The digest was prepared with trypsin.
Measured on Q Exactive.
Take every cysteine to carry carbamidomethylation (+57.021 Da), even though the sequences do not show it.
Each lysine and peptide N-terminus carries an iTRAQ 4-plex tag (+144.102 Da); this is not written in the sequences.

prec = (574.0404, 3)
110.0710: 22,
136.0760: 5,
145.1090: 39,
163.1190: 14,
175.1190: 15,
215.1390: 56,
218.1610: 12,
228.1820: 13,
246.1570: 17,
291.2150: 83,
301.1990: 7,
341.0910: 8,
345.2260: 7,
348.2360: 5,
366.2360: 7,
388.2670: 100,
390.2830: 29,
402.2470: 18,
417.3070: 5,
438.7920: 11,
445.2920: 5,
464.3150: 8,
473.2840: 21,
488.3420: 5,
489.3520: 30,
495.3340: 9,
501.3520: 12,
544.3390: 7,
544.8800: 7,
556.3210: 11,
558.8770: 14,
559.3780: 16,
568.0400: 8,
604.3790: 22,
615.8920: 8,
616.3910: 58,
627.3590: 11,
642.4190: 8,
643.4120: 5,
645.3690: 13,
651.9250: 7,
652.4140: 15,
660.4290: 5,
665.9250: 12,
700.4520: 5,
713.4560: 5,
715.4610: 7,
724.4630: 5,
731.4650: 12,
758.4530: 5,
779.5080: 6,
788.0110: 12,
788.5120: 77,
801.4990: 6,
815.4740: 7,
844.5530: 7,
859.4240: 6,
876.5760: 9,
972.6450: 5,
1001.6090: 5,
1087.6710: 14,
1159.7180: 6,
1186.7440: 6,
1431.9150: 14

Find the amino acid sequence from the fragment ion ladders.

The uncharged mass of the precursor at m/z 574.0404 (3+) is 1719.099 Da.

From the C-terminus, the y series, with water plus one proton (19.018) as its origin:
y1 291.2150: +272.1972 = K(+144.10)
y2 390.2830: +99.0680 = V
y3 489.3520: +99.0690 = V
y4 604.3790: +115.0270 = D
y5 876.5760: +272.1970 = K(+144.10)
Intact peptide (MH+) less the final y ion: 843.53 = residues not identified by this step

Here is the b series, read from the N-terminus and starting from a proton (1.007):
b1 417.3070: +416.2997 = K(+144.10) with the terminal +144.10
b2 488.3420: +71.0350 = A
b3 559.3780: +71.0360 = A
b4 660.4290: +101.0510 = T
b5 731.4650: +71.0360 = A
b6 844.5530: +113.0880 = L/I

KAATALKDVVK, calculated mass 1719.111 Da, is the peptide that was matched. Telling L from I takes more than these masses.

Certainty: high
Peak annotations: {"291.2150": "y1", "390.2830": "y2", "489.3520": "y3", "604.3790": "y4", "876.5760": "y5", "438.7920": "y5++", "495.3340": "y6++", "652.4140": "y10++", "417.3070": "b1", "488.3420": "b2", "559.3780": "b3", "660.4290": "b4", "731.4650": "b5", "366.2360": "b5++", "844.5530": "b6", "558.8770": "b7++", "616.3910": "b8++", "665.9250": "b9++", "715.4610": "b10++", "642.4190": "b4-H2O", "713.4560": "b5-H2O", "568.0400": "p-H2O+++", "145.1090": "whole tag"}